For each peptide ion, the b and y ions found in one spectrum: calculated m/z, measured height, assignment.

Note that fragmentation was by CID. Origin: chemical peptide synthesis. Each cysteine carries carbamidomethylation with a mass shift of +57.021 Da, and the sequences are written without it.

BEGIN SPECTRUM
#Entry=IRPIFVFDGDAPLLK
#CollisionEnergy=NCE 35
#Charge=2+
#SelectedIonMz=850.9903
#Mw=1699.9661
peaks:
1. 260.197[3] "y2"
2. 270.192[3] "b2"
3. 367.245[3] "b3"
4. 470.334[11] "y4"
5. 480.329[2] "b4"
6. 488.261[1] "y9++"
7. 523.295[4] "b9++"
8. 541.371[31] "y5"
9. 580.809[3] "b10++"
10. 611.329[3] "y11++"
11. 616.327[4] "b11++"
12. 627.398[3] "b5"
13. 656.398[1] "y6"
14. 664.854[5] "b12++"
15. 713.419[22] "y7"
16. 716.398[100] "y13++"
17. 721.396[5] "b13++"
18. 726.466[5] "b6"
19. 777.938[5] "b14++"
20. 794.448[2] "y14++"
21. 828.446[5] "y8"
22. 873.535[4] "b7"
23. 975.515[4] "y9"
24. 988.561[28] "b8"
25. 1074.583[2] "y10"
26. 1160.610[46] "b10"
27. 1221.651[3] "y11"
28. 1231.647[20] "b11"
29. 1328.700[1] "b12"
30. 1334.735[1] "y12"
31. 1431.788[16] "y13"
32. 1441.784[10] "b13"
33. 1554.868[8] "b14"
END SPECTRUM

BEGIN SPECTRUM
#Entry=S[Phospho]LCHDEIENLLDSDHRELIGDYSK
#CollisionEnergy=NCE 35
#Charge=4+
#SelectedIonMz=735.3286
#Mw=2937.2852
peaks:
1. 234.145[1] "y2"
2. 341.674[3] "y6++"
3. 347.107[1] "b5++"
4. 360.861[2] "y9+++"
5. 397.208[15] "y3"
6. 398.216[4] "y7++"
7. 406.547[5] "y10+++"
8. 411.628[3] "b6++"
9. 441.120[3] "b3"
10. 444.890[3] "y11+++"
11. 468.170[3] "b7++"
12. 473.900[8] "y12+++"
13. 512.235[8] "y4"
14. 532.691[5] "b8++"
15. 540.788[16] "y9++"
16. 549.937[17] "y14+++"
17. 569.257[11] "y5"
18. 578.179[1] "b4"
19. 587.632[14] "y15+++"
20. 589.713[15] "b9++"
21. 609.317[38] "y10++"
22. 620.249[5] "b15+++"
23. 625.646[15] "y16+++"
24. 646.255[22] "b10++"
25. 666.831[8] "y11++"
26. 668.660[28] "y17+++"
27. 672.282[15] "b16+++"
28. 682.341[15] "y6"
29. 702.797[49] "b11++"
30. 706.355[45] "y18+++"
31. 715.297[14] "b17+++"
32. 749.369[3] "y19+++"
33. 752.991[8] "b18+++"
34. 760.310[8] "b12++"
35. 767.860[100] "y13++"
36. 787.712[4] "y20+++"
37. 790.686[6] "b19+++"
38. 795.425[5] "y7"
39. 803.826[5] "b13++"
40. 809.693[8] "b20+++"
41. 822.249[20] "b6"
42. 824.402[82] "y14++"
43. 833.398[13] "y21+++"
44. 848.035[17] "b21+++"
45. 861.340[3] "b14++"
46. 880.944[13] "y15++"
47. 886.742[7] "y22+++"
48. 902.390[3] "b22+++"
49. 924.467[7] "y8"
50. 929.869[7] "b15++"
51. 931.401[6] "b23+++"
52. 935.333[11] "b7"
53. 937.966[22] "y16++"
54. 1002.487[11] "y17++"
55. 1007.920[3] "b16++"
56. 1064.375[8] "b8"
57. 1080.568[13] "y9"
58. 1128.983[4] "b18++"
59. 1178.418[12] "b9"
60. 1181.064[1] "y20++"
61. 1217.627[3] "y10"
62. 1291.502[3] "b10"
END SPECTRUM

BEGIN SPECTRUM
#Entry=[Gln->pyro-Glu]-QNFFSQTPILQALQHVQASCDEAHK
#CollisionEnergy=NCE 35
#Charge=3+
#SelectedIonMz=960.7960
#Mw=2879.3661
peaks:
1. 355.209[1] "y3"
2. 373.151[9] "b3"
3. 484.251[2] "y4"
4. 520.219[6] "b4"
5. 607.251[4] "b5"
6. 641.286[3] "y11++"
7. 705.315[2] "y12++"
8. 759.309[1] "y6"
9. 761.857[10] "y13++"
10. 797.376[10] "y14++"
11. 836.357[22] "b7"
12. 846.341[4] "y7"
13. 861.405[6] "y15++"
14. 868.941[1] "b15++"
15. 917.378[12] "y8"
16. 918.476[11] "b16++"
17. 933.410[3] "b8"
18. 1018.023[1] "b18++"
19. 1023.015[100] "y18++"
20. 1045.437[3] "y9"
21. 1046.494[3] "b9"
22. 1061.539[1] "b19++"
23. 1073.539[55] "y19++"
24. 1137.568[14] "y20++"
25. 1141.555[1] "b20++"
26. 1144.505[1] "y10"
27. 1181.084[38] "y21++"
28. 1254.619[4] "y22++"
29. 1281.564[2] "y11"
30. 1358.674[2] "b12"
31. 1367.638[2] "b24++"
32. 1522.707[2] "y13"
END SPECTRUM